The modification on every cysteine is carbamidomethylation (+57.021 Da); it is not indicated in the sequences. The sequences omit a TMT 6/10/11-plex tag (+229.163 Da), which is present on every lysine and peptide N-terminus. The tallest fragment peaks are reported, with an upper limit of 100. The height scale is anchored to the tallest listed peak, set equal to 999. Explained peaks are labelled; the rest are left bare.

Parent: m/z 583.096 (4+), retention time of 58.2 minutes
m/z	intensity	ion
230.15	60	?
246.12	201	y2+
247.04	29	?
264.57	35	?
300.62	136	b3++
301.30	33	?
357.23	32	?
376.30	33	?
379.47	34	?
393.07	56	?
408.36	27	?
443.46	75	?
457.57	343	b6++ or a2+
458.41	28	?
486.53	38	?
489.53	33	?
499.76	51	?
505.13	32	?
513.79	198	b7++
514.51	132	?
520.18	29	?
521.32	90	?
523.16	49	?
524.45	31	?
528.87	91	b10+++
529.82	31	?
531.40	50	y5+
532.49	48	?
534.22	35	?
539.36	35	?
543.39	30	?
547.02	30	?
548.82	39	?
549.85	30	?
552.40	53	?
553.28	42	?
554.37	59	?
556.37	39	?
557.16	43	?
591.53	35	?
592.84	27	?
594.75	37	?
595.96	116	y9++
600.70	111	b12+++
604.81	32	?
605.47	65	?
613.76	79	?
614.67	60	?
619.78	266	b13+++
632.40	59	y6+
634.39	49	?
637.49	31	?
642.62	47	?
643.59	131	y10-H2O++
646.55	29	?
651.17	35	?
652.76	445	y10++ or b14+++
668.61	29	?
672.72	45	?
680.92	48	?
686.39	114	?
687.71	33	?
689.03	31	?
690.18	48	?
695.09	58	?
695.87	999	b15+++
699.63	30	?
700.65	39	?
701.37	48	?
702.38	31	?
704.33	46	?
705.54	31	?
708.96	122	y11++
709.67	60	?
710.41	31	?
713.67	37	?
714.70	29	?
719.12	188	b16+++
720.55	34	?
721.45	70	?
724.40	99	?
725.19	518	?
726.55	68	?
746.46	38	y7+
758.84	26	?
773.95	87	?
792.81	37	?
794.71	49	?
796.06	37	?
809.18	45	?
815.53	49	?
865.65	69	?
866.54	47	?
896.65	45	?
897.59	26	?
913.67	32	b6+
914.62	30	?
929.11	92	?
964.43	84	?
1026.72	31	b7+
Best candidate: VRDIAELISKNTGVEAR
Confidence: 99%
Calculated monoisotopic mass: 2328.3531 Da; Share of listed intensity explained: 46%; Bond coverage: 10 of 16; Source protein: NAD-dependent epimerase/dehydratase domain-containing protein (PCAL00307_LOCUS16450, A0A7S4A1T3); Position in protein: 343-359; Measured neutral mass: 2328.355 Da

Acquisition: The origin of the sample is Pelagomonas calceolata. Cell pellets lysed, proteins reduced, alkylated, trypsin digested, C18 desalted, TMT10plex labelled with pooled reference channels, five sets fractionated by high-pH C18 and analysed on an LTQ Orbitrap Velos. The sample: strain: CCMP1756; material: cells; medium: Aquil synthetic seawater; mixed conditions: iron replete, deplete and resupply at high and low light, day and night, plus pooled reference; fraction: 9. Peptides were produced with trypsin as the protease. For these measurements the instrument was LTQ Orbitrap Velos and fragmentation was done by CID. Expect fragment mass errors of up to 0.5 m/z.